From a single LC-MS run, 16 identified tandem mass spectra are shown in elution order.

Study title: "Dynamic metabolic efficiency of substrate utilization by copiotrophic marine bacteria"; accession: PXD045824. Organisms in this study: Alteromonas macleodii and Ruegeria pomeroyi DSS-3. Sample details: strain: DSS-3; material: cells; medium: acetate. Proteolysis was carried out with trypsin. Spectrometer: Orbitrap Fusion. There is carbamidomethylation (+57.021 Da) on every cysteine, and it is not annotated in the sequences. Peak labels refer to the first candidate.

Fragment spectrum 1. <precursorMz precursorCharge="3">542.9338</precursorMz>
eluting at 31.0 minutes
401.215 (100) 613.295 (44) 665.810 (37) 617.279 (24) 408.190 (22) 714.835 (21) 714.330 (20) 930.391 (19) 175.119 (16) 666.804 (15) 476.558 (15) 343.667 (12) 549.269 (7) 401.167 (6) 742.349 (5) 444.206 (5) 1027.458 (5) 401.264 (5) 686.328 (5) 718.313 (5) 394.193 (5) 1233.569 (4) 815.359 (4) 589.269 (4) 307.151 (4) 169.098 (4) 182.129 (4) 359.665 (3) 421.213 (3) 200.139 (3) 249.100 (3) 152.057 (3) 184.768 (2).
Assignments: y1 +R (175.119) | y3 +PE (401.215) | y5 +PD (613.295) | y5++ (307.151) | y10++ (617.279) | y11++ +P (665.810) | y11+++ (444.206) | y12++ +P (714.330) | y12+++ (476.558) | b2 +KA (200.139) | b2-H2O (182.129) | int. AP (169.098) | int. PPPEQ (549.269) | int. PPPEQH (686.328) | int. PPEQHE (718.313) | y12++ M+1 (714.835)
Best candidate: KAPPPEQHEPDPER (very strong, 99%)
Modifications: none | Calculated mass: 1625.7798 Da

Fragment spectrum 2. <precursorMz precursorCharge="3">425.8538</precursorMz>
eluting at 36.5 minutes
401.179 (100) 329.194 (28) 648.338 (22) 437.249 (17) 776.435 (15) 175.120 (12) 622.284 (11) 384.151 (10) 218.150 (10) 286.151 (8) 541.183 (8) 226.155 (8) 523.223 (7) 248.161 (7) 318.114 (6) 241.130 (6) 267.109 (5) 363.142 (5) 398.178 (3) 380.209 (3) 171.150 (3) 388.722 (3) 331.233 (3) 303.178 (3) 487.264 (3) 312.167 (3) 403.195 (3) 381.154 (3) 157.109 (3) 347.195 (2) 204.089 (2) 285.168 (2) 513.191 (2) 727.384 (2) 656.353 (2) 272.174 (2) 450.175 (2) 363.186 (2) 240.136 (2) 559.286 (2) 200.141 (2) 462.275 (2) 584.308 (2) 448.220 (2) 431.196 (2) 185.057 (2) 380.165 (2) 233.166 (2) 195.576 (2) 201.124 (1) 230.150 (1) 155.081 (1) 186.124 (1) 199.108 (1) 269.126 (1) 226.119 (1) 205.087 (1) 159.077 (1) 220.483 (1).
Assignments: y2 +TK (248.161) | y3 +D (363.186) | y4 +C (523.223) | y5 +V (622.284) | y9+++ (380.165) | b2 +HE (267.109) | b3 +N (381.154) | b4 +C (541.183) | y2-H2O (230.150) | b3-H2O (363.142) | a4 (513.191)
Best candidate: HENCIVCDTK (strong, 90%)
Modifications: only the fixed ones | Calculated mass: 1274.5384 Da
Likely interfering peptide: REDPKGEMLAK (3+, m/z 425.22): y2 (218.150) | b2 (286.151) | y3 (331.233) | b3 (401.179) | y4 (462.275) | y6 (648.338) | y7 (776.435)

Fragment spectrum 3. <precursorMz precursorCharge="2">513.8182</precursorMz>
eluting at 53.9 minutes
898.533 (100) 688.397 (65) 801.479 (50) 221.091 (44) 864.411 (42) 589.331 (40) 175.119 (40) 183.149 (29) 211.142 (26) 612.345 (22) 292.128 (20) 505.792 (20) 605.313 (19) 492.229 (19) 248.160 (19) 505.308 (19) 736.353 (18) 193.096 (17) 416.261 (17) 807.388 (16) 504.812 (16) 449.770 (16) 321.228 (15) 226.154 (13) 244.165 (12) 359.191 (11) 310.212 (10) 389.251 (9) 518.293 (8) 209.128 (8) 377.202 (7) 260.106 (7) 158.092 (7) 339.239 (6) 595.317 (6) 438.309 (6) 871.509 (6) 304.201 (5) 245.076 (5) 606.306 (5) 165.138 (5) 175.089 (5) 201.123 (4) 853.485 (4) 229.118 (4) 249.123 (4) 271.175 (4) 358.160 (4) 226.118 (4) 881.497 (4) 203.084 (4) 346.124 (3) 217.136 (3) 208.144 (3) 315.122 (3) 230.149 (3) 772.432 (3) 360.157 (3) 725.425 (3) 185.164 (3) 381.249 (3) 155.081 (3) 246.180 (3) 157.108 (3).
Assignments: y1 +R (175.119) | y3 +TL (389.251) | y4 +E (518.293) | y5 +A (589.331) | y6 +V (688.397) | y7 +L (801.479) | y8 +P (898.533) | y8++ (449.770) | b2 +KP (226.154) | b3 +L (339.239) | b4 +V (438.309) | y1-H2O (157.108) | y1-NH3 (158.092) | y2-NH3 (271.175) | y8-NH3 (881.497) | b2-H2O (208.144) | b2-NH3 (209.128) | b3-H2O (321.228) | b4-NH3++ (211.142) | prec-H2O++ (504.812) | prec-NH3++ (505.308) | int. PLV (310.212) | int. PLVA (381.249)
Best candidate: KPLVAETLR (very strong, 99%)
Modifications: none | Calculated mass: 1025.6233 Da
Likely interfering peptide: YGAMIDETK (2+, m/z 514.24): b2 (221.091) | y2 (248.160) | b3 (292.128) | y3 (377.202) | y4 (492.229) | y5 (605.313) | y6 (736.353) | y7 (807.388) | y8 (864.411)

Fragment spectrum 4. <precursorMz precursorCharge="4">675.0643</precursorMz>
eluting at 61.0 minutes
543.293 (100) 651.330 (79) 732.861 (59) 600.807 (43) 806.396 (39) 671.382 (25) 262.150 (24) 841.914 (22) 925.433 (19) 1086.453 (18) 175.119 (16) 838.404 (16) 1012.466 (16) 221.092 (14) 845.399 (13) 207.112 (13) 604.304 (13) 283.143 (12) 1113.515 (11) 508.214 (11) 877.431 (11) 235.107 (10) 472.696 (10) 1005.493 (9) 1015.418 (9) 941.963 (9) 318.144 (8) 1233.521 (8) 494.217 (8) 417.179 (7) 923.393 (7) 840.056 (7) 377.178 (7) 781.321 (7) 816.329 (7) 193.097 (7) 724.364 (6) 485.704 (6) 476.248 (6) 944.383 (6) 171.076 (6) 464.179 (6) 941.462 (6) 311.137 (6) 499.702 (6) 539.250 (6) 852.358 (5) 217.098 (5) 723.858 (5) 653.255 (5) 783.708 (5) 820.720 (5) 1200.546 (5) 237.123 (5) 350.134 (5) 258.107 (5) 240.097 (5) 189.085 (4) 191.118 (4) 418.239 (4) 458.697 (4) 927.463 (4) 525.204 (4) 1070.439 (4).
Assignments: y1 +R (175.119) | y4 +ATA (418.239) | y7 +PGV (671.382) | y11++ (543.293) | y12++ +D (600.807) | y13++ +T (651.330) | y14++ +Y (732.861) | y15++ +F (806.396) | y16++ +A (841.914) | y17++ +A (877.431) | y18++ +Q (941.462) | y19++ +Q (1005.493) | y24+++ (845.399) | b2 +YG (221.092) | b3 +E (350.134) | b4 +N (464.179) | b7 +SHQ (816.329) | b8 +Q (944.383) | b8++ (472.696) | b9 +A (1015.418) | b9++ (508.214) | b10 +A (1086.453) | b11 +F (1233.521) | y14-H2O++ (723.858) | b9-NH3++ (499.702) | a2 (193.097) | int. FY-CO (283.143) | int. FY (311.137) | y14-H2O++ M+1 (724.364) | y18++ M+1 (941.963)
Best candidate: YGENSHQQAAFYTDGSNRPGVATAR (very strong, 99%)
Modifications: none | Calculated mass: 2696.2328 Da

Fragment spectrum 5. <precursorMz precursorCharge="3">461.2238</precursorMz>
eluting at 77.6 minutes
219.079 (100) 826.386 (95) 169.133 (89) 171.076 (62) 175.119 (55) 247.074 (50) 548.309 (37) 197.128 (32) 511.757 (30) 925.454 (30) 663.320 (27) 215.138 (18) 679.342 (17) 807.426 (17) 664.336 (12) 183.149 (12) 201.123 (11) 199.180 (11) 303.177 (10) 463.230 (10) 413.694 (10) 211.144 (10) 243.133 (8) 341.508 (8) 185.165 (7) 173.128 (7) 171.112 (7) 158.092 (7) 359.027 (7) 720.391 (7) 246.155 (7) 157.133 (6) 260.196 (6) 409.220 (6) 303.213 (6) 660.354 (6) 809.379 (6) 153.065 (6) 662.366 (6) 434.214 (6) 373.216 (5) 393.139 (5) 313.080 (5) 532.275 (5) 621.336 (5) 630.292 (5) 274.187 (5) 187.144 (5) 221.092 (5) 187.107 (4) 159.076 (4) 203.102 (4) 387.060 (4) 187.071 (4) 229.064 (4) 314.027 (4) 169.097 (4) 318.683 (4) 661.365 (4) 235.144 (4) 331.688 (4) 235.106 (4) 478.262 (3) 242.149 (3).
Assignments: y1 +R (175.119) | y2 +K (303.213) | y5 +DNM (663.320) | y6 +Y (826.386) | y6++ (413.694) | y7 +V (925.454) | y7++ (463.230) | y8++ +P (511.757) | y8+++ (341.508) | b2 +DM (247.074) | y1-NH3 (158.092) | b2-H2O (229.064) | a2 (219.079) | int. PV-CO (169.133) | int. LP-CO (183.149) | int. PV (197.128) | int. LP (211.144) | int. YDN (393.139)
Best candidate: DMLPVYDNMKR (very strong, 99%)
Modifications: none | Calculated mass: 1380.6530 Da

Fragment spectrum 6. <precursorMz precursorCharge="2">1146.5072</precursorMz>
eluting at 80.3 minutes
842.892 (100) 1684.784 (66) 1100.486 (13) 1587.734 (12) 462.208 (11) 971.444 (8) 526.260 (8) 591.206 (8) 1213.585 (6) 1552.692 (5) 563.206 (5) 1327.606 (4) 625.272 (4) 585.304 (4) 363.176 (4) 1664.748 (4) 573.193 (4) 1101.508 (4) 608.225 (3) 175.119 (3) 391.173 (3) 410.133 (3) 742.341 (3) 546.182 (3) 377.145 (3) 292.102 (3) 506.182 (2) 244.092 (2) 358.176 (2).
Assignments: y1 +R (175.119) | y4 +TSY (526.260) | y6 +SE (742.341) | y8 +QT (971.444) | y9 +E (1100.486) | y10 +I (1213.585) | y11 +N (1327.606) | y13 +PY (1587.734) | y14 +P (1684.784) | y14++ (842.892) | b6 (608.225) | b6-NH3 (591.206) | int. NE (244.092) | int. YPP (358.176) | int. PPYNI (585.304)
Best candidate: SGNEGYPPYNIEQTSETSYR (strong, 90%)
Modifications: none | Calculated mass: 2290.9978 Da

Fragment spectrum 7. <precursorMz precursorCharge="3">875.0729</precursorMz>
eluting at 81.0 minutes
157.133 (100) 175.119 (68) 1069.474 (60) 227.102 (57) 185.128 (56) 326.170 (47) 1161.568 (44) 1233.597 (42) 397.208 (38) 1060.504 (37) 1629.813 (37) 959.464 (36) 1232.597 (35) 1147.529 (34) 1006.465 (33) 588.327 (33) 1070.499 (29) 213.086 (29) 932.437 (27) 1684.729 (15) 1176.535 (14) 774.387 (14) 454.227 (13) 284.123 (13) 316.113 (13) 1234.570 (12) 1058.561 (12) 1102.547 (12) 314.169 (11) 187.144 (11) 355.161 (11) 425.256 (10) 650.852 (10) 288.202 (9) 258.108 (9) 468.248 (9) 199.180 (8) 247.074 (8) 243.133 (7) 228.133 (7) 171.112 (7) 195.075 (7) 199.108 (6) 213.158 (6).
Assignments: y1 +R (175.119) | y2 +L (288.202) | y3 +H (425.256) | y4 +Y (588.327) | y6 +AD (774.387) | y8 +GQ (959.464) | y9 +T (1060.504) | y10 +T (1161.568) | y11 +A (1232.597) | y14 +ECY (1684.729) | y18++ (1069.474) | b2 +AI (185.128) | b3 +E (314.169) | b4-H2O (397.208) | b5-H2O (468.248) | a2 (157.133) | int. PE-CO (199.108) | int. PE (227.102) | int. VQ (228.133) | int. IE (243.133) | int. QE (258.108) | int. PEV (326.170) | int. PEVQ (454.227) | y11 M+1 (1233.597)
Best candidate: AIETAPEVQECYATTGQADYHLR (very strong, 99%)
Modifications: only the fixed ones | Calculated mass: 2622.2020 Da

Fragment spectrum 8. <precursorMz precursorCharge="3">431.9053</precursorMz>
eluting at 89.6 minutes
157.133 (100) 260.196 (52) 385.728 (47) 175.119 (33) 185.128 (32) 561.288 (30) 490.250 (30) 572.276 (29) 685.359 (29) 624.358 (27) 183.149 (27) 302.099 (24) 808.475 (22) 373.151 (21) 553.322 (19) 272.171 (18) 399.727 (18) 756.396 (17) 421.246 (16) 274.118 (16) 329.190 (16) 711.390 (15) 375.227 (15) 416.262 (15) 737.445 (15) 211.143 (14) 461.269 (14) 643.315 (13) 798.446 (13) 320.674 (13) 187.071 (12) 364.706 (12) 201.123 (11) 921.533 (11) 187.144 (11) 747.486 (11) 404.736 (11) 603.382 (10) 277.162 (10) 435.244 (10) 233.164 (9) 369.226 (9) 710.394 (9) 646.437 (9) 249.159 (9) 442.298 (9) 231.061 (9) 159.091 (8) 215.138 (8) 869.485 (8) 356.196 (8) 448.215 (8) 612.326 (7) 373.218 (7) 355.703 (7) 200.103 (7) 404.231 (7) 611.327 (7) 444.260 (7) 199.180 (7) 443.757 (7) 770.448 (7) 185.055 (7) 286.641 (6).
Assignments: y1 +R (175.119) | y4 +GLA (416.262) | y5 +H (553.322) | y5++ (277.162) | y6 +A (624.358) | y7 +I (737.445) | y7++ (369.226) | y8 +A (808.475) | y8++ (404.736) | b2 +AI (185.128) | a2 (157.133) | int. DWA (373.151) | imm W (159.091)
Best candidate: AIDWAIAHGLAR (very strong, 99%)
Modifications: none | Calculated mass: 1292.6990 Da

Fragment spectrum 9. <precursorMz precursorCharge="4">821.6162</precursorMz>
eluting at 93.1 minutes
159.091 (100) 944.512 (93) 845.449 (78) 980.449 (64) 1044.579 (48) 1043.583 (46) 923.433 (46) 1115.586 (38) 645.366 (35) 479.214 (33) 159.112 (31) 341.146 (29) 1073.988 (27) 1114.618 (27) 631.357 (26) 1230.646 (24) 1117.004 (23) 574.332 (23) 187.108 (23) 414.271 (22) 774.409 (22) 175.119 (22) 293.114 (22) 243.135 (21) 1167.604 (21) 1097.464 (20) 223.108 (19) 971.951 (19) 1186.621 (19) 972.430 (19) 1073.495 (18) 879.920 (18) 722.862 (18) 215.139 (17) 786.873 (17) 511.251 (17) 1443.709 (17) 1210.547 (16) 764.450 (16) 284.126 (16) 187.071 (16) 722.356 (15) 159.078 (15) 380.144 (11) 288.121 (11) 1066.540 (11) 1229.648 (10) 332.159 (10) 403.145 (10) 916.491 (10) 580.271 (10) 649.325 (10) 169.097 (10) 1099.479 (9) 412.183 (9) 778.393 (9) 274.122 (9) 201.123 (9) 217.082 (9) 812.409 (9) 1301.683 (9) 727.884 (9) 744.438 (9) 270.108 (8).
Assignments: y3++ +GLK (159.112) | y4 +P (414.271) | y7 +GHR (764.450) | y10 +GNM (1066.540) | y11 +T (1167.604) | y13 +FE (1443.709) | y13++ (722.356) | y14++ +E (786.873) | y16++ +DA (879.920) | y17++ +S (923.433) | y18++ +N (980.449) | y19++ +W (1073.495) | y20++ +S (1117.004) | b2 +VS (187.108) | b4 +YE (479.214) | y18-NH3++ (971.951) | b2-H2O (169.097) | b3-H2O (332.159) | int. DAT-H2O (270.108) | int. DAT (288.121) | int. SYE (380.144) | int. DATD (403.145) | imm W (159.091) | y13++ M+1 (722.862) | y19++ M+1 (1073.988)
Best candidate: VSYEVDATDASWNSDAEFETGNMGHRPGLK (strong, 90%)
Modifications: none | Calculated mass: 3282.4524 Da

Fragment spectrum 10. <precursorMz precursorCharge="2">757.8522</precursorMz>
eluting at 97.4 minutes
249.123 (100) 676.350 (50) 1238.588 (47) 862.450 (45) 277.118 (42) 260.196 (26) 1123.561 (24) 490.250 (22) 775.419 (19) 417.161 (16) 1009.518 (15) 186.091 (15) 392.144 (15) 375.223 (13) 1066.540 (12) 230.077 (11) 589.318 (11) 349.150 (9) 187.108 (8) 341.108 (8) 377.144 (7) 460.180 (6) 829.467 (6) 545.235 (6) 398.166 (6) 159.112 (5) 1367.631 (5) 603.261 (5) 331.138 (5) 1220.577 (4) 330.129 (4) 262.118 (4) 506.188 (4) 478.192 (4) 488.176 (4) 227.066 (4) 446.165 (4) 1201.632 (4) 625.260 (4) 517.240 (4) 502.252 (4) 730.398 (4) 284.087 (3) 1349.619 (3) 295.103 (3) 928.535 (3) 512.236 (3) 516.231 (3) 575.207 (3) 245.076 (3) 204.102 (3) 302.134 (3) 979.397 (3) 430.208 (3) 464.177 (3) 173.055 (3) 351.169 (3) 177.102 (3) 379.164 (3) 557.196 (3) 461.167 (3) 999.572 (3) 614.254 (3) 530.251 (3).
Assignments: y2 +IK (260.196) | y3 +D (375.223) | y4 +D (490.250) | y5 +V (589.318) | y6 +S (676.350) | y7 +V (775.419) | y8 +S (862.450) | y9 +F (1009.518) | y10 +G (1066.540) | y11 +G (1123.561) | y12 +D (1238.588) | y13 +E (1367.631) | b2 +FE (277.118) | b3 +D (392.144) | b5 +GG (506.188) | y12-H2O (1220.577) | y13-H2O (1349.619) | b5-H2O (488.176) | a2 (249.123) | a5 (478.192) | int. SV-CO (159.112) | int. DG (173.055) | int. SV (187.108) | int. ED-H2O (227.066) | int. DGG (230.077) | int. ED (245.076) | int. GGF (262.118) | int. SVD (302.134) | int. VDD (330.129) | int. GGFS (349.150) | int. DGGF (377.144) | int. SVDD (417.161)
Best candidate: FEDGGFSVSVDDIK (very strong, 99%)
Modifications: none | Calculated mass: 1513.6937 Da

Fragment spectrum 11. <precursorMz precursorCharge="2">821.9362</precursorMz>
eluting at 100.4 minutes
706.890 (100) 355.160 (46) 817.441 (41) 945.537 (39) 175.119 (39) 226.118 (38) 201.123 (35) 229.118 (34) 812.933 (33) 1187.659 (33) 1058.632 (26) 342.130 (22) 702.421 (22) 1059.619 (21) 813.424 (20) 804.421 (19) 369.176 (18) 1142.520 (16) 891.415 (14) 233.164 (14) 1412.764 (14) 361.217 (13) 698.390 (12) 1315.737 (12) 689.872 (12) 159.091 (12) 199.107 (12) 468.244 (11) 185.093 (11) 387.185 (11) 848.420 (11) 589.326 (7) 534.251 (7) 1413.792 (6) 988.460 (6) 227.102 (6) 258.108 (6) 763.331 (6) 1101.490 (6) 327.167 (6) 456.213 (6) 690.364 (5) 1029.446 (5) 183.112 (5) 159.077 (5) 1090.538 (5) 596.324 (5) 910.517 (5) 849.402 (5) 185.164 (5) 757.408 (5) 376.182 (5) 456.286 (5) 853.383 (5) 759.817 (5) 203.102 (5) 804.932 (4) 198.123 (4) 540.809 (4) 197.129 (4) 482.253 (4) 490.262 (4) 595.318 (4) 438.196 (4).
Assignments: y1 +R (175.119) | y3 +SV (361.217) | y4 +E (490.262) | y5 +V (589.326) | y6 +L (702.421) | y7 +D (817.441) | y8 +K (945.537) | y9 +I (1058.632) | y10 +E (1187.659) | y11 +Q (1315.737) | y12 +P (1412.764) | y12++ (706.890) | y13++ +T (757.408) | b4 (456.213) | y12-NH3++ (698.390) | b4-H2O (438.196) | a2 (203.102) | prec-H2O++ (812.933) | prec-NH3++ (813.424) | int. PQ-CO (198.123) | int. TP (199.107) | int. PQ (226.118) | int. QE (258.108) | int. TPQ (327.167) | int. PQE (355.160) | int. PQEI (468.244)
Best candidate: ETPQEIKDLVESVR (very strong, 99%)
Modifications: none | Calculated mass: 1641.8574 Da
Likely interfering peptide: DLASIYMGSVASANDK (2+, m/z 821.39): b2 (229.118) | y3 (376.182) | b4 (387.185) | y5 (534.251) | y11 (1142.520)

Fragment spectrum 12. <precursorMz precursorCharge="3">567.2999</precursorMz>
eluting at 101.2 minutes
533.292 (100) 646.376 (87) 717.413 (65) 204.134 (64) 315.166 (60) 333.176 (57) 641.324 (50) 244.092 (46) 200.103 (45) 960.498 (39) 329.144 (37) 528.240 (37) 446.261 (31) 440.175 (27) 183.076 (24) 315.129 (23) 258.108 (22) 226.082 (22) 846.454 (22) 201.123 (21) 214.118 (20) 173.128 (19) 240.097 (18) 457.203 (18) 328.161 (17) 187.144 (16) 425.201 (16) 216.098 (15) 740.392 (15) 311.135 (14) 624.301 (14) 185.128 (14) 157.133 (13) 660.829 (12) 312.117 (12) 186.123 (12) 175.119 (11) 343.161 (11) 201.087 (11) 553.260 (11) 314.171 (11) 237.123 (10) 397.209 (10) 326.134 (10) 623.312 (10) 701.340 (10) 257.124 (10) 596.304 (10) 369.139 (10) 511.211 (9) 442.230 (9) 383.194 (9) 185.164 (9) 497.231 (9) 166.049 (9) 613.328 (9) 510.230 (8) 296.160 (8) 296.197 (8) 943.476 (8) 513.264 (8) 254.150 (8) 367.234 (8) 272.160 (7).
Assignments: y2 +GK (204.134) | y3 +E (333.176) | y4 +I (446.261) | y5 +S (533.292) | y6 +L (646.376) | y7 +A (717.413) | y8 +E (846.454) | y9 +N (960.498) | b2 +AQ (200.103) | b3 +Q (328.161) | b4 +E (457.203) | b5 +A (528.240) | b6 +L (641.324) | b7 +V (740.392) | y2-H2O (186.123) | y3-H2O (315.166) | y9-NH3 (943.476) | b2-NH3 (183.076) | b3-NH3 (311.135) | b4-NH3 (440.175) | b5-H2O (510.230) | b5-NH3 (511.211) | b6-H2O (623.312) | b6-NH3 (624.301) | a6 (613.328) | int. AL-CO (157.133) | int. LS-CO (173.128) | int. AL (185.128) | int. EA (201.087) | int. LS (201.123) | int. VN (214.118) | int. NE-CO (216.098) | int. NE-H2O (226.082) | int. QE-H2O (240.097) | int. NE (244.092) | int. ALS-H2O (254.150) | int. QQ (257.124) | int. QE (258.108) | int. ALS (272.160) | int. EAL-H2O (296.160) | int. EAL (314.171) | int. NEA (315.129) | int. QEA (329.144) | int. VNE (343.161) | int. QEAL (442.230)
Best candidate: AQQEALVNEALSIEGK (very strong, 99%)
Modifications: none | Calculated mass: 1698.8788 Da

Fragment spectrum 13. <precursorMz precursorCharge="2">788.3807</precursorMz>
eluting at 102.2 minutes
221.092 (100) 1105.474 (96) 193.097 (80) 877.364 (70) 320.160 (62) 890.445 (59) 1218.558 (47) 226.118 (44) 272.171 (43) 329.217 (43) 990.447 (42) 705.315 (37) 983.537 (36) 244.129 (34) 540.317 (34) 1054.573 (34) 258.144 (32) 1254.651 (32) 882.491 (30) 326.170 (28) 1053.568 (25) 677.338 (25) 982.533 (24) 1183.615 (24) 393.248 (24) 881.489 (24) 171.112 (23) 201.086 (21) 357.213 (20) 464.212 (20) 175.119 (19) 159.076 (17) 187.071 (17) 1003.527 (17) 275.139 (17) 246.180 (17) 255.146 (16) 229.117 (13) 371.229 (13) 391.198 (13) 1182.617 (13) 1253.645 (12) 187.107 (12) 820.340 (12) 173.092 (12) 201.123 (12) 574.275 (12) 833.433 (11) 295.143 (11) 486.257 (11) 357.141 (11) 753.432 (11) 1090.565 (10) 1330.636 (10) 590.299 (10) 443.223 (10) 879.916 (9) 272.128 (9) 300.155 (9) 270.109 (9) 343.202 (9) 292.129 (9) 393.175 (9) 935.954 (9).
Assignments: y1 +R (175.119) | y2 +P (272.171) | y5 +NGF (590.299) | y6 +S (677.338) | y8 +GV (833.433) | y9 +G (890.445) | y10 +L (1003.527) | y11 +S (1090.565) | b3 +[Gln->pyro-Glu]-QIT (326.170) | y2-NH3 (255.146)
Best candidate: [Gln->pyro-Glu]-QITCSLGGVSNGFPR (strong, 90%)
Modifications: cyclisation to pyroglutamate on the N-terminus | Calculated mass: 1574.7511 Da
Likely interfering peptide: VSGLIDLGDMCAAPR (2+, m/z 787.89): b2 (187.107) | b3 (244.129) | b4 (357.213) | y5 (574.275) | y6 (705.315) | y7 (820.340) | y8 (877.364) | y9 (990.447) | y10 (1105.474) | y11 (1218.558)

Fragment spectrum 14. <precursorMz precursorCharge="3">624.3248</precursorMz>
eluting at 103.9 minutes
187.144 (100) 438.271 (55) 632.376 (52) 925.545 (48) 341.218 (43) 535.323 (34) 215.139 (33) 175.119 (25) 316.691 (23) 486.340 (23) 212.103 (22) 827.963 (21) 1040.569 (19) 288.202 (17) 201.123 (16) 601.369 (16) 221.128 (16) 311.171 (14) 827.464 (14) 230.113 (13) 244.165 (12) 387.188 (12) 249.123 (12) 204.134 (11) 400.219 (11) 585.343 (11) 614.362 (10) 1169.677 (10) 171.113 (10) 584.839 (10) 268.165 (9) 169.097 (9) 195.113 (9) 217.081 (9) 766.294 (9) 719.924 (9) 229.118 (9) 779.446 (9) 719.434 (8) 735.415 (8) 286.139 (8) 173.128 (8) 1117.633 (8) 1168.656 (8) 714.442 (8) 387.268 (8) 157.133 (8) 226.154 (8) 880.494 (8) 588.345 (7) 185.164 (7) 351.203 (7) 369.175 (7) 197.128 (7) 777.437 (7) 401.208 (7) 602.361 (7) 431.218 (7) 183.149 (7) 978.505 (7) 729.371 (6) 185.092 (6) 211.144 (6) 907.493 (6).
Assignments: y2 +PK (244.165) | y3 +P (341.218) | y3++ (171.113) | y4 +P (438.271) | y5 +P (535.323) | y5++ (268.165) | y6 +P (632.376) | y6++ (316.691) | y7 +F (779.446) | y8 +T (880.494) | b3 +GAT (230.113) | y2-H2O (226.154) | b3-H2O (212.103) | b4-H2O (311.171) | int. GDI (286.139) | int. GDIT (387.188)
Best candidate: GATVTFEGDITFPPPPPK (strong, 90%)
Modifications: none | Calculated mass: 1869.9513 Da
Likely interfering peptide: TLTDLGVKDPNLDVLVR (3+, m/z 623.35): y1 (175.119) | b2 (215.139) | y3 (387.268) | y4 (486.340) | y5 (601.369) | y8 (925.545) | y9 (1040.569)

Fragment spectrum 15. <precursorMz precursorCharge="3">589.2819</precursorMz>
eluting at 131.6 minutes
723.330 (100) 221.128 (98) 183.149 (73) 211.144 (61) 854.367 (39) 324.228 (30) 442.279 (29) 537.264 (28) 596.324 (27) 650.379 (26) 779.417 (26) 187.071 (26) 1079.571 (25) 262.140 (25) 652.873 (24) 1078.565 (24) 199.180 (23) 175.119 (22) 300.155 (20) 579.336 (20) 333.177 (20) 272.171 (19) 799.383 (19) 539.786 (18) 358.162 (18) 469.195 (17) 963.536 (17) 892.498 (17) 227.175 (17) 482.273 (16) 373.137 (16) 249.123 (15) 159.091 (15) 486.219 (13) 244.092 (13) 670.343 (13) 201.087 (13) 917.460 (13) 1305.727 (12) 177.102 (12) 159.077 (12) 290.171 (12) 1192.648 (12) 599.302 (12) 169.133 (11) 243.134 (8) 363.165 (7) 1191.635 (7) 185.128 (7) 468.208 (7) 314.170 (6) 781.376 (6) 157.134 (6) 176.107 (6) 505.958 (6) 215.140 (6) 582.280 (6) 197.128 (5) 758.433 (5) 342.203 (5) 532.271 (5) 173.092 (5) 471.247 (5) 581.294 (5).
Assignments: y2 +DK (262.140) | y3 +A (333.177) | y5 +GF (537.264) | y7 +GE (723.330) | y8 +M (854.367) | b2 +QD (244.092) | b3 +E (373.137) | b4 +L (486.219) | b5 +L (599.302) | b6 +A (670.343) | b7 +E (799.383) | b4-H2O (468.208) | b4-NH3 (469.195) | b5-H2O (581.294) | b5-NH3 (582.280) | b7-H2O (781.376) | int. LAE (314.170) | int. DEL (358.162) | int. DELL (471.247)
Best candidate: QDELLAELMGEGFADK (very strong, 99%)
Modifications: none | Calculated mass: 1764.8240 Da
Likely interfering peptide: TFPLLLDALEAHGLPR (3+, m/z 588.33): y1 (175.119) | b2 (249.123) | y2 (272.171) | y4 (442.279) | y5 (579.336) | y7 (779.417) | y8 (892.498) | y9 (963.536) | y10 (1078.565)

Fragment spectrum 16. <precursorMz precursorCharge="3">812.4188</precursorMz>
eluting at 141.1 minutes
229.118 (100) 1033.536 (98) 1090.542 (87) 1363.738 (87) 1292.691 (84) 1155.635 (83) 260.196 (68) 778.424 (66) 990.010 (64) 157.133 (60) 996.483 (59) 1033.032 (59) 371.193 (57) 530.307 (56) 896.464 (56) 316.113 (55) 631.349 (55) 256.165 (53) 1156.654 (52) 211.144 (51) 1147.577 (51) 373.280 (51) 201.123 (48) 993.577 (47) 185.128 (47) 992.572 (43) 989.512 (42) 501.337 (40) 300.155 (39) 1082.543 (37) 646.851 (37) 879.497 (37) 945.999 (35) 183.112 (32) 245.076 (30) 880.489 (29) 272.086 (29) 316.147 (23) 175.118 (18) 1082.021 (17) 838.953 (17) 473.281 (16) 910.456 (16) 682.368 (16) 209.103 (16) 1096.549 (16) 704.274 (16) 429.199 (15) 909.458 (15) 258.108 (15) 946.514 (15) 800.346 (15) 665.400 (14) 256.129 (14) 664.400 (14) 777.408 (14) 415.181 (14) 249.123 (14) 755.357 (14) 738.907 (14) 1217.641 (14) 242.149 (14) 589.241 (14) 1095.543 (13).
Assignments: y2 +LK (260.196) | y3 +L (373.280) | y5 +GA (501.337) | y6 +Y (664.400) | y8 +TN (879.497) | y9 +L (992.572) | y10 +Y (1155.635) | y11 +H (1292.691) | y11++ (646.851) | y12 +A (1363.738) | y12++ (682.368) | y13++ +I (738.907) | y15++ +EA (838.953) | y16++ +D (896.464) | y17++ +V (945.999) | y18++ +S (989.512) | y19++ +S (1033.032) | y20++ +D (1090.542) | b3 +AAL (256.165) | b4 +D (371.193) | y20-NH3++ (1082.021) | int. AL-CO (157.133) | int. AL (185.128) | int. LD-CO (201.123) | int. AH (209.103) | int. LD (229.118) | int. GAL (242.149) | int. DE (245.076) | int. ALD (300.155) | int. DEA (316.113) | int. LDS (316.147) | int. VDEA (415.181) | int. DEAI (429.199) | y18++ M+1 (990.010) | y9 M+1 (993.577) | y19++ M+1 (1033.536)
Best candidate: AALDSSVDEAIAHYLTNYGALLK (very strong, 99%)
Modifications: none | Calculated mass: 2434.2380 Da
Likely interfering peptide: EFMEQAGQGIGGMVSMFTGGALGR (3+, m/z 811.05): y1 (175.118) | y5 (473.281) | y6 (530.307) | y7 (631.349) | y9 (909.458) | y10 (996.483)